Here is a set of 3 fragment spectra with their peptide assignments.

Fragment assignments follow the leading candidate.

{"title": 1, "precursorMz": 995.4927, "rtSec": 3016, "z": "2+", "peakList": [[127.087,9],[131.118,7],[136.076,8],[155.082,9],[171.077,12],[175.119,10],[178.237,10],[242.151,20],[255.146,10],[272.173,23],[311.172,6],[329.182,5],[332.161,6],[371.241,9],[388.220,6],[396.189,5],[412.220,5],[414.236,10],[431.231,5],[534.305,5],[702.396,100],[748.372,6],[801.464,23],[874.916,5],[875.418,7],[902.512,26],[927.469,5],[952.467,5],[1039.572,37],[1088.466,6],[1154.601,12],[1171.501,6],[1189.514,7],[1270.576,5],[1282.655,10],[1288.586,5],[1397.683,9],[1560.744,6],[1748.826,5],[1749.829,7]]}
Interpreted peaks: 175.119 y1 +R, 272.173 y2 +P, 371.241 y3 +V, 534.305 y4 +Y, 702.396 y6 +PA, 801.464 y7 +V, 902.512 y8 +T, 1039.572 y9 +H, 1154.601 y10 +D, 1282.655 y11 +Q, 1397.683 y12 +D, 1560.744 y13 +Y, 1748.826 y15 +ST, 874.916 y15++, 242.151 b2 +IQ, 329.182 b3 +S, 1088.466 b9, 1189.514 b10 +T, 1288.586 b11 +V, 255.146 y2-NH3, 311.172 b3-H2O, 412.220 b4-H2O, 1171.501 b10-H2O, 1270.576 b11-H2O, 332.161 internal PAY, 431.231 internal VPAY, 136.076 imm Y, 875.418 y15++ M+1, 1749.829 y15 M+1
Interpretation: IQSTYDQDHTVPAYVPR
How sure: 0.99
Elemental formula: C88H132N24O29 | Share of listed intensity explained: 82% | Bond coverage: 14 of 16

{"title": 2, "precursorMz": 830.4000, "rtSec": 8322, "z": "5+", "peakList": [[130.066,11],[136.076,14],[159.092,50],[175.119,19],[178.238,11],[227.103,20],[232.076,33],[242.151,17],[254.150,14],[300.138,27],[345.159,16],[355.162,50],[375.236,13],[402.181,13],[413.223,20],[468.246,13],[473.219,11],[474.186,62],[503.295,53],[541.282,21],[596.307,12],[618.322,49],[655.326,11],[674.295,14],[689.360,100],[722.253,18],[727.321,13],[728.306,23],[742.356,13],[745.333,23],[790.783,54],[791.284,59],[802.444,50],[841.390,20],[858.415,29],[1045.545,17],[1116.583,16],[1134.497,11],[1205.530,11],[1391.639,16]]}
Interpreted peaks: 175.119 y1 +R, 375.236 y3 +TV, 503.295 y4 +Q, 618.322 y5 +D, 689.360 y6 +A, 802.444 y7 +L, 1045.545 y9 +GW, 1116.583 y10 +A, 1391.639 y12 +C[Carbamidomethyl]D, 1134.497 y19++, 1205.530 y21++ +AA, 232.076 b2 +AC[Carbamidomethyl], 345.159 b3 +L, 473.219 b4 +Q, 674.295 b6 +NS, 745.333 b7 +A, 858.415 b8 +I, 727.321 b7-H2O, 728.306 b7-NH3, 841.390 b8-NH3, 227.103 internal PE, 242.151 internal LQ, 355.162 internal PEQ, 402.181 internal C[Carbamidomethyl]LQ, 468.246 internal PEQL, 596.307 internal PEQLQ, 136.076 imm Y, 159.092 imm W
Interpretation: AC[Carbamidomethyl]LQNSAIIATPEQLQAAYEDGFHQC[Carbamidomethyl]DAGWLADQTVR
How sure: 0.90
Elemental formula: C178H271N51O60S2 | Share of listed intensity explained: 69% | Bond coverage: 17 of 36

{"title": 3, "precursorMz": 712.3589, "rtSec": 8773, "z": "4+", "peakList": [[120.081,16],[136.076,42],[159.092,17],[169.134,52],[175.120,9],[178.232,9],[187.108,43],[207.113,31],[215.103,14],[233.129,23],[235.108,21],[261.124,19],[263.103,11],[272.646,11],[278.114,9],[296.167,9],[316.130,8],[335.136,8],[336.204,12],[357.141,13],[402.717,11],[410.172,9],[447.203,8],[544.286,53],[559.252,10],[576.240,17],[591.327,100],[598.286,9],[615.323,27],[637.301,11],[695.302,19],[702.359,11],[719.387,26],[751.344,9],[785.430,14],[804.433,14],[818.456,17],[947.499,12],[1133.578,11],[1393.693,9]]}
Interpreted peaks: 175.120 y1 +R, 591.327 y5, 296.167 y5++, 719.387 y6 +Q, 818.456 y7 +V, 947.499 y8 +E, 1133.578 y9 +W, 1393.693 y11 +PY, 235.108 b2 +AY, 702.359 y6-NH3, 751.344 b7-H2O, 207.113 a2, 233.129 internal PY-CO, 261.124 internal PY, 278.114 internal YN, 316.130 internal WE, 335.136 internal YNG, 447.203 internal PYW, 120.081 imm F, 136.076 imm Y, 159.092 imm W
Interpretation: AYYNGISLFNNPVPYWEVQPATFR
How sure: 0.90
Elemental formula: C136H188N32O36 | Share of listed intensity explained: 54% | Bond coverage: 8 of 23

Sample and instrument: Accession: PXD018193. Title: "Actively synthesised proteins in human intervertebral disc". Species: Homo sapiens. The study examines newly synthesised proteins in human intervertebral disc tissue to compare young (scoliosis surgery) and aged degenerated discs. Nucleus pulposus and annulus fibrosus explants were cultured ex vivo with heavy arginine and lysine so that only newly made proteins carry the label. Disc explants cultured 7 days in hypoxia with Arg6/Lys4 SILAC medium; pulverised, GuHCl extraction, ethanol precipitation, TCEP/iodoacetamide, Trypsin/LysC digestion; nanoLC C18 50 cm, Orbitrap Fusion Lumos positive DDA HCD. Sample details: material: annulus fibrosus; clinical group: adolescent idiopathic scoliosis (young, non-degenerated); treatment: ex vivo explant culture with heavy arginine and lysine in hypoxia (1% oxygen); time: 7 days; medium: arginine- and lysine-free alpha-MEM with 10% dialysed FBS, Arg6 and Lys4. The proteins had been digested by trypsin. The instrument was Orbitrap Fusion Lumos, and the fragmentation method was HCD.